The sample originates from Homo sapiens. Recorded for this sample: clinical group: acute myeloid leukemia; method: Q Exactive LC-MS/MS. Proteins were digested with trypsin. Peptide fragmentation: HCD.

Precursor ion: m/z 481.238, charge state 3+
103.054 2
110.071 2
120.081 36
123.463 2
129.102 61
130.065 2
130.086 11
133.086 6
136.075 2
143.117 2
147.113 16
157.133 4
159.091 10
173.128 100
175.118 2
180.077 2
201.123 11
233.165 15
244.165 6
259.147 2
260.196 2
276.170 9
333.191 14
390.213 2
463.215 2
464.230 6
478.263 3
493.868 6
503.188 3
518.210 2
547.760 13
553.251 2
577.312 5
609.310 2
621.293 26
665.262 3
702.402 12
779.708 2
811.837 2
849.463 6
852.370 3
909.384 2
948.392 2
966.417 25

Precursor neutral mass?
Taking the proton mass 1.00728 off the m/z and then multiplying by 3 gives 1440.692 Da.

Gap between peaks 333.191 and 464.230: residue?
Observed 131.039, residue mass 131.040, matched to methionine (M).

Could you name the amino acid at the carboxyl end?
Lysine, symbol K.

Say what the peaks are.
y1 = 147.113 | y2 = 333.191 | y3 = 464.230 | y4 = 577.312 | y6 = 852.370 | y7 = 966.417 | y8^2 = 547.760 | y9^2 = 621.293 | b2 = 201.123 | y1-H2O = 129.102 | y1-NH3 = 130.086 | y7-H2O = 948.392 | a2 = 173.128 | int. FK = 276.170 | int. FKN = 390.213 | int. NC(cam)DL = 503.188 | F immonium = 120.081 | W immonium = 159.091

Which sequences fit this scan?
SLFKNC(cam)DLMWK
Confidence: 0.99

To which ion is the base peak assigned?
m/z 173.128 represents a2, namely the first 2 residues (SL), charge 1+, minus CO.

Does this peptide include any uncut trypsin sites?
1, namely after K4.